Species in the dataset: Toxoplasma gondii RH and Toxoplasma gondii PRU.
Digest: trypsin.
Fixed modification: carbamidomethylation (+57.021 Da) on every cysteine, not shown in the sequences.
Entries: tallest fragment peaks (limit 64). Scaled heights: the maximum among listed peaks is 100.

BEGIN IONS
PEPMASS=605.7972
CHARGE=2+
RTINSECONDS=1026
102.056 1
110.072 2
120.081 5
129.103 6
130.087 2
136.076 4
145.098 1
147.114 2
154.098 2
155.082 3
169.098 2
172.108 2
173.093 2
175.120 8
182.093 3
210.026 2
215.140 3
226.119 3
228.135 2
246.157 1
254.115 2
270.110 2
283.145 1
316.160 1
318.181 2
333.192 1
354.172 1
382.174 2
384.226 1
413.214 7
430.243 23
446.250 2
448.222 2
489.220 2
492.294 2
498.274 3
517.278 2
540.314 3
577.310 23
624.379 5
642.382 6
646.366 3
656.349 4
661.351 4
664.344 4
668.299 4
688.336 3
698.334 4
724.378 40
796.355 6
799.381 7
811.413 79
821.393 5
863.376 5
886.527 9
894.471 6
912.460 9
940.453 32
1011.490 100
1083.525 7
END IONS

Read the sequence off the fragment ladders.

The precursor at m/z 605.7972 with charge 2+ has a neutral mass of 1209.580 Da.

y ladder from the C-terminus, baseline water + proton = 19.018:
y1 175.120: +156.102 = R
y3 333.192: +158.072 = a gap (could be A + S, or G + T, in either order)
y4 430.243: +97.051 = P
y5 577.310: +147.067 = F
y6 724.378: +147.068 = F
y7 811.413: +87.035 = S
y8 940.453: +129.040 = E
y9 1011.490: +71.037 = A
Intact peptide (MH+) less the final y ion: 199.10 = a gap (could be A + Q, in either order)

These steps get as far as (199.10 Da)AESFFP(158.072 Da)R, leaving the gaps open.

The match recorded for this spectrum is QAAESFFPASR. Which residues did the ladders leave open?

Gap 199.10 -> QA (199.096)
Gap 158.072 -> AS (158.069)
Total: 1209.578 Da calculated, 1209.580 Da from the precursor.

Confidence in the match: 99%
Explained peaks: 175.120 is y(1); 333.192 is y(3); 430.243 is y(4); 577.310 is y(5); 724.378 is y(6); 811.413 is y(7); 940.453 is y(8); 1011.490 is y(9); 316.160 is y(3)-NH3; 413.214 is y(4)-NH3; 182.093 is b(2)-H2O; 254.115 is b(3)-NH3; 382.174 is b(4)-H2O; 172.108 is a(2); 169.098 is internal PA; 102.056 is E immonium; 120.081 is F immonium